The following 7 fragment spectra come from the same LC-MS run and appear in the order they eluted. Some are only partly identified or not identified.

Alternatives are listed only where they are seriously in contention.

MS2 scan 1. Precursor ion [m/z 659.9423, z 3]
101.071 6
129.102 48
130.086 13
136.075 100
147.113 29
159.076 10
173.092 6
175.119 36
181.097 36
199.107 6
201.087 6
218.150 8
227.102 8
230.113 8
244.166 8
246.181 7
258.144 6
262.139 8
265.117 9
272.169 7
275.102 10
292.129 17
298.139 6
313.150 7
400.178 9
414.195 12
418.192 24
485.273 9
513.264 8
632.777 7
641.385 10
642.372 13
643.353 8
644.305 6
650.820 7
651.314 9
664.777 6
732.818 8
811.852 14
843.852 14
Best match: YQSAAESM[Oxidation]ADDREVM[Oxidation]DK
How sure: 90%
Bonds covered: 4 of 16
Fragment annotation:
101.071,imm(Q)
129.102,y1-H2O
130.086,y1-NH3
136.075,imm(Y)
147.113,y1
230.113,internal SAA
262.139,y2
275.102,b2-NH3
292.129,b2
632.777,y11-CH4SO^2
664.777,y11^2
811.852,y15-CH4SO^2
843.852,y15^2

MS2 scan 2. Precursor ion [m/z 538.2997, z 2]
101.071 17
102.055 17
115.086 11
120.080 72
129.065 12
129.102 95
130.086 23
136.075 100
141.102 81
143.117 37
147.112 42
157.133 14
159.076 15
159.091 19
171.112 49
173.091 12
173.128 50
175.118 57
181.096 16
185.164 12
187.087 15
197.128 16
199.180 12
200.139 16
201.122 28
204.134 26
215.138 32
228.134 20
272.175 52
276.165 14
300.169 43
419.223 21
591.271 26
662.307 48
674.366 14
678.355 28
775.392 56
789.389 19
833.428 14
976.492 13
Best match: VAVQGFGNVGK
How sure: 90%
Bonds covered: 4 of 10
Fragment annotation:
101.071,imm(Q)
120.080,imm(F)
129.102,y1-H2O
130.086,y1-NH3
143.117,a2
147.112,y1
171.112,b2
204.134,y2
678.355,y7
789.389,y8-NH3

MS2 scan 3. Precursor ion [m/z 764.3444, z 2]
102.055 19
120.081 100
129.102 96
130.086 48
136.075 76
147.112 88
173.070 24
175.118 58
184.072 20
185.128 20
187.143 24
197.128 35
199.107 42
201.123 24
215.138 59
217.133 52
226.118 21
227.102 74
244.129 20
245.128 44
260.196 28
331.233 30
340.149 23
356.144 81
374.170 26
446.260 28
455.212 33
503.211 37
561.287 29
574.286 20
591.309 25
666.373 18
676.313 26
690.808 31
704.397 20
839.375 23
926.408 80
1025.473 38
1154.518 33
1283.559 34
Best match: FPEEVSYDDDAIK
How sure: 99%
Bonds covered: 12 of 12
Fragment annotation:
102.055,imm(E)
120.081,imm(F)
129.102,y1-H2O
130.086,y1-NH3
136.075,imm(Y)
147.112,y1
185.128,internal AI
199.107,internal PE-CO
217.133,a2
227.102,internal PE
245.128,b2
260.196,y2
331.233,y3
356.144,internal PEE
374.170,b3
446.260,y4
455.212,internal PEEV
503.211,b4
561.287,y5
676.313,y6
690.808,y12^2
839.375,y7
926.408,y8
1025.473,y9
1154.518,y10
1283.559,y11

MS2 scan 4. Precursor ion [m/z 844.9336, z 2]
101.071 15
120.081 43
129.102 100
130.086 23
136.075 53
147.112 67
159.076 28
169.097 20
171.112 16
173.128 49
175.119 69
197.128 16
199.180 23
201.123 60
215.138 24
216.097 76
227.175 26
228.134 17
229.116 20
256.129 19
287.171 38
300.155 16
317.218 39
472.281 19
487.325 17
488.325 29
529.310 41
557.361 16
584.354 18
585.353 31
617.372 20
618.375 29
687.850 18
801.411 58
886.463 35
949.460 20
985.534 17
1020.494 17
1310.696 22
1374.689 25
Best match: TVVEM[Oxidation]QVDEIGPSLR
How sure: 90%
Bonds covered: 6 of 14
Fragment annotation:
101.071,imm(Q)
173.128,a2
175.119,y1
201.123,b2
300.155,internal EIG
472.281,y4
529.310,y5
886.463,y8
985.534,y9

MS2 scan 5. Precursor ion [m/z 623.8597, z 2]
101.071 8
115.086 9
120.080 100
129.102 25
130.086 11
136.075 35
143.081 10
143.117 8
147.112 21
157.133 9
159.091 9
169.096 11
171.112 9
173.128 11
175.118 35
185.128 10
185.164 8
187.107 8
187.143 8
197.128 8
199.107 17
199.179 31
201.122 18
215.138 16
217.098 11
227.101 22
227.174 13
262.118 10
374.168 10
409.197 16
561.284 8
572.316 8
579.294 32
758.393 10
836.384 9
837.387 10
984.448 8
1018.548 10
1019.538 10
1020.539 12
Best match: LLGDM[Oxidation]VALITGK
How sure: 60%
Fragment annotation:
129.102,y1-H2O
130.086,y1-NH3
147.112,y1
187.107,y2-NH3
199.179,a2
227.174,b2
1020.539,y10

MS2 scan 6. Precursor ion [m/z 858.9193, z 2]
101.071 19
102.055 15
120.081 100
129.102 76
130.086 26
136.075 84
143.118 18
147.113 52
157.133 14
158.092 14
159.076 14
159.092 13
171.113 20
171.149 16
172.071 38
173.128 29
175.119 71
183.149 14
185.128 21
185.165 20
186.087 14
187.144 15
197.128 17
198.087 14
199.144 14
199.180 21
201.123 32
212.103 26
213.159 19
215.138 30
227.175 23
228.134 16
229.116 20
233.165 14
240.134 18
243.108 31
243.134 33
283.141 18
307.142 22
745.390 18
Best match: GNAYTTLFLDSQVC[Carbamidomethyl]K
How sure: 90%
Bonds covered: 4 of 14
Fragment annotation:
101.071,imm(Q)
120.081,imm(F)
129.102,y1-H2O
130.086,y1-NH3
136.075,imm(Y)
147.113,y1
172.071,b2
243.108,b3
307.142,y2

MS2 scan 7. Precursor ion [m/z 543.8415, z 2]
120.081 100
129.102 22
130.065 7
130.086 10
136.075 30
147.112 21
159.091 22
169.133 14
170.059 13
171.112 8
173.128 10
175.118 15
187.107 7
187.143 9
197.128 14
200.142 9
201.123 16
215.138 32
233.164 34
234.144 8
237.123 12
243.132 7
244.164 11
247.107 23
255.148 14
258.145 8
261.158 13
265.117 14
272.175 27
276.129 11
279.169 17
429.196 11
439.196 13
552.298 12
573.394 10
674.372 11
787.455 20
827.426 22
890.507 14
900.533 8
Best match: ELATVLLLSK
How sure: 90%
Bonds covered: 4 of 9
Fragment annotation:
129.102,y1-H2O
130.086,y1-NH3
147.112,y1
215.138,a2
234.144,y2
243.132,b2
573.394,y5

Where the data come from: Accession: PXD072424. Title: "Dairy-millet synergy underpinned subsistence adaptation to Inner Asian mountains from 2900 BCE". Dental calculus (5–10 mg) demineralized in 0.5 M EDTA, lysed in SDS/DTT buffer, FASP with urea washes, iodoacetamide alkylation, overnight trypsin digestion, C18 StageTip cleanup; label-free LC-MS/MS on a Q Exactive HF-X. Sample conditions: organism: Homo sapiens; material: dental calculus; extract: EDTA demineralization, FASP tryptic digest. Digestion enzyme: trypsin.